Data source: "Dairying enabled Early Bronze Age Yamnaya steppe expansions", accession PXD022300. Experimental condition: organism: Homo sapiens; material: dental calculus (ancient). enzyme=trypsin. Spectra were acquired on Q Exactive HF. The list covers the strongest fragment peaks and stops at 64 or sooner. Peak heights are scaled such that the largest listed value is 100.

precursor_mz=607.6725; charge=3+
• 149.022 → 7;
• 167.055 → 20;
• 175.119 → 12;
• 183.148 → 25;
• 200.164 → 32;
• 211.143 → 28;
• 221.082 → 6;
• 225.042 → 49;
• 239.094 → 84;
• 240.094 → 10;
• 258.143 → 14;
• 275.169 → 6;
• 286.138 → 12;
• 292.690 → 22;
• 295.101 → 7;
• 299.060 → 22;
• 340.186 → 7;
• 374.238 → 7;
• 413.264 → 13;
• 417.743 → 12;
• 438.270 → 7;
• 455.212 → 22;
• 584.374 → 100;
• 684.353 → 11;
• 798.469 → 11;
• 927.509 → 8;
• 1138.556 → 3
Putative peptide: GDLGVELPLEDVPLVQK - 99%
Monoisotopic mass: 1819.9931 Da | Precursor mass error: +1.4 ppm | Matched intensity: 41% | Bonds covered: 8 of 16 | Measured neutral mass: 1819.996 Da | Order taken from the database: G1-L3, G4-L7, P8-L9, P13-L14, Q16-K17
Marked peaks: 275.169 (y2 +QK); 374.238 (y3 +V); 584.374 (y5 +PL); 292.690 (y5^2); 798.469 (y7 +DV); 927.509 (y8 +E); 286.138 (b3 +GDL); 684.353 (b7); 1138.556 (b11); 258.143 (a3); 340.186 (internal ELP); 438.270 (internal PLVQ); 455.212 (internal PLED)